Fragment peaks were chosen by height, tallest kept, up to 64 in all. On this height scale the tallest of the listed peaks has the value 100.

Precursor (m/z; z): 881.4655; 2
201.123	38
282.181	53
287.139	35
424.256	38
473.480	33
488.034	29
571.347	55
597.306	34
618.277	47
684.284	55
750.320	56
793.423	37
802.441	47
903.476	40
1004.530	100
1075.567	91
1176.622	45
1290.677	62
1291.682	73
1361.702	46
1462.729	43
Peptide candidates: {"VTVTANTATTSGSPVEVK": "99%"}
Precursor mass error: +0.5 ppm | Explained intensity: 69% | Bond coverage: 10 of 17 | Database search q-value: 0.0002 | Protein's organism: Aspergillus oryzae | Residues whose order the peaks leave open: V1-T2, S11-S13, P14-K18
Marked peaks:
- 571.347: y5
- 802.441: y8
- 903.476: y9
- 1004.530: y10
- 1075.567: y11
- 1176.622: y12
- 1290.677: y13
- 1361.702: y14
- 1462.729: y15
- 201.123: b2
- 282.181: b3-H2O
- 287.139: int. TAN
- 1291.682: y13 13C

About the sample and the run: The study's record names Lathyrus oleraceus and Aspergillus oryzae RIB40. Experimental condition: material: aqueous extract of colonized pea; time: 7 days; medium: whole yellow pea (solid-state fermentation). Proteolysis was carried out with trypsin. Which instrument? Orbitrap Exploris 480.